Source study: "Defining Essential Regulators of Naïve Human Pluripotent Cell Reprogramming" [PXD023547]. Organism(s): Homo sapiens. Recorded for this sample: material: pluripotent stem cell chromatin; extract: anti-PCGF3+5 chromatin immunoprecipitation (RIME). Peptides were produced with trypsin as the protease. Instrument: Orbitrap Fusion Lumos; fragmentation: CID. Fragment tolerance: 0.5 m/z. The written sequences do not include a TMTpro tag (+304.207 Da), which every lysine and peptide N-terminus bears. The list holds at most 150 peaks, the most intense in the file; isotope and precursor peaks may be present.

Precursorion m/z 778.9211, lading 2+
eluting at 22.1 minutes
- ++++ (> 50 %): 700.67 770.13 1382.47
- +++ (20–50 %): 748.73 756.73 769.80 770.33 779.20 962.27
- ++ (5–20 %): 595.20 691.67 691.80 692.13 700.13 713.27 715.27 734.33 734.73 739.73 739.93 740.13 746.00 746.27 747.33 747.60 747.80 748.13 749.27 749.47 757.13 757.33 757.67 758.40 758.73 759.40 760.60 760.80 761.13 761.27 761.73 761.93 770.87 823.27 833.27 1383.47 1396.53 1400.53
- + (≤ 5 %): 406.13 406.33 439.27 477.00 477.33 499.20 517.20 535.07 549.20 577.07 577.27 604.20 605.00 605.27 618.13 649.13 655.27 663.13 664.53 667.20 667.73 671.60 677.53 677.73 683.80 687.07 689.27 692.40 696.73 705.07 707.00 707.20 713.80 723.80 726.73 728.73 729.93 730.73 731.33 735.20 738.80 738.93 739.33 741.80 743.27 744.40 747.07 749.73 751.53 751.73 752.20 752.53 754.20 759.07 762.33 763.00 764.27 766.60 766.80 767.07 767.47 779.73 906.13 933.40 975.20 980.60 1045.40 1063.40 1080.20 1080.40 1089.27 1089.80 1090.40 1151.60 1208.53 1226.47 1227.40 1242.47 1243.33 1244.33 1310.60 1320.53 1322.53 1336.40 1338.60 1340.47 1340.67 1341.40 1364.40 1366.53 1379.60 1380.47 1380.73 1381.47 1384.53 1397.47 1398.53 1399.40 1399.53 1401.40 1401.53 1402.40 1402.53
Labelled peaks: {"595.20": "y4", "823.27": "y6 +VE", "1080.40": "y8 +QE", "406.13": "b1 +T", "605.27": "b3 +AQ", "734.33": "b4 +E", "833.27": "b5 +V", "962.27": "b6 +E", "1226.47": "b8 +TY", "1382.47": "b9 +R", "691.80": "b9^2", "1045.40": "b7-18", "770.13": "parent-18^2", "1227.40": "b8 M+1", "1383.47": "b9 M+1"}
Sequences that fit:
* TAQEVETYRR [99%]
Mods: only the fixed ones | Molecular formula: C60[13C]7H110N18[15N]2O22 | Precursor mass error: -0.2 ppm | Share of listed intensity explained: 22% | Cleavages seen: 8 of 9 | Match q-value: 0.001 | From protein: Probable ATP-dependent RNA helicase DDX5 (DDX5, P17844) | Position in protein: 69-78 | Residues the ladder does not order: T7-Y8